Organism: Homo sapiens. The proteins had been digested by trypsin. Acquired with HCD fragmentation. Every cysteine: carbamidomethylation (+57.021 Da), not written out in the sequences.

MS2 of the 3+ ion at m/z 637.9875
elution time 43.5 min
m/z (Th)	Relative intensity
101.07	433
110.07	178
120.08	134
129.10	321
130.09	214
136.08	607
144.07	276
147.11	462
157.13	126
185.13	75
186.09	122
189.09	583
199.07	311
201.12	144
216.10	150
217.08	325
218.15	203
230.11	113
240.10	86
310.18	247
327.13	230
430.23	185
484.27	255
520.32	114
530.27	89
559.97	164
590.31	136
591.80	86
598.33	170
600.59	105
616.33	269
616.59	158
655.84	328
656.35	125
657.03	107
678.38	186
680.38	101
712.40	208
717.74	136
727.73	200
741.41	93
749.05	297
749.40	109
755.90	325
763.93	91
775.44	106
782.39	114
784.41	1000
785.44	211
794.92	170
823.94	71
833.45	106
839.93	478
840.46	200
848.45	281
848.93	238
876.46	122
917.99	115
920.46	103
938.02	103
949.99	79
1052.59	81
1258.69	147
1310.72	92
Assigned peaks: y1 = 147.11, y2 = 310.18, y4 = 520.32, y8(2+) = 484.27, y10(2+) = 598.33, y11(2+) = 655.84, y13(2+) = 755.90, y14(2+) = 784.41, y15(2+) = 848.45, b2 = 217.08, y1-H2O = 129.10, y1-NH3 = 130.09, y5-NH3 = 590.31, y15-NH3(2+) = 839.93, b2-H2O = 199.07, b3-H2O = 327.13, a2 = 189.09, QG internal = 186.09, SL internal = 201.12, TQ internal = 230.11, Q immonium = 101.07, F immonium = 120.08, Y immonium = 136.08
Likeliest peptide: DTQGSLDLDGRFSPLYK - very high
Modified residues: none | Theoretical neutral mass: 1910.9374 Da | Error: +1.7 ppm | Explained intensity: 56% | Species: Homo sapiens | Order taken from the database: D1-T2, S5-L6, L8-D9, G10-S13, P14-L15